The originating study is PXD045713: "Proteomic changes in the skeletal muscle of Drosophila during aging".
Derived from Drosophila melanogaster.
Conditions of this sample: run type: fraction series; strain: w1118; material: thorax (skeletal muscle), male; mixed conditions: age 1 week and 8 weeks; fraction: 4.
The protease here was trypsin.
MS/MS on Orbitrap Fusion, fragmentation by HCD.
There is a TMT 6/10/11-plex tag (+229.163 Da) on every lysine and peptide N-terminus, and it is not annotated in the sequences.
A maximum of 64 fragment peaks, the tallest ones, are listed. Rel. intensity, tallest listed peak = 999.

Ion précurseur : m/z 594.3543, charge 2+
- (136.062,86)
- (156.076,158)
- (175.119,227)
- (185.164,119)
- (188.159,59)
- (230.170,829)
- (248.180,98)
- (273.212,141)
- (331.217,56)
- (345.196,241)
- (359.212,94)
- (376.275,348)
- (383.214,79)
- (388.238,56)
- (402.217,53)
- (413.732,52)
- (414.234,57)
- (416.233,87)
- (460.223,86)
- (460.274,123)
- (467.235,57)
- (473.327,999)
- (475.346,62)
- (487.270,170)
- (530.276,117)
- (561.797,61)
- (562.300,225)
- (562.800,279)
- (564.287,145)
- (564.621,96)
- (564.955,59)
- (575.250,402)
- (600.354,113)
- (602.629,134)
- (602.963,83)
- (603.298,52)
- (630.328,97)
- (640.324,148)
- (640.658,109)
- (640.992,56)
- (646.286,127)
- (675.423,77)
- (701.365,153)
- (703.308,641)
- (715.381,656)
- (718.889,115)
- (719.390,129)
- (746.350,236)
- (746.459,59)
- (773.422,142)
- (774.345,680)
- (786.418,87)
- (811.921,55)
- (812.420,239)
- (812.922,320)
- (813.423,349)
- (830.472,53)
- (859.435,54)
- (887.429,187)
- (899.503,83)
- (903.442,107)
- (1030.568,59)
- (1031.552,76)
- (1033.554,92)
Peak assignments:
376.28: y1
473.33: y2
345.20: b1
416.23: b2
487.27: b3
600.35: b4
715.38: b5
388.24: a2
230.17: intact tag
Rank 1: DAAIDPK - fairly high
Modified residues: only the fixed ones | Elemental formula: C47[13C]8H92N10[15N]2O16 | Monoisotopic mass: 1186.6963 Da | Mass error: -1.9 ppm | Explained intensity: 31% | Cleavages seen: 6 of 6 | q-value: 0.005 | Measured neutral mass: 1186.694 Da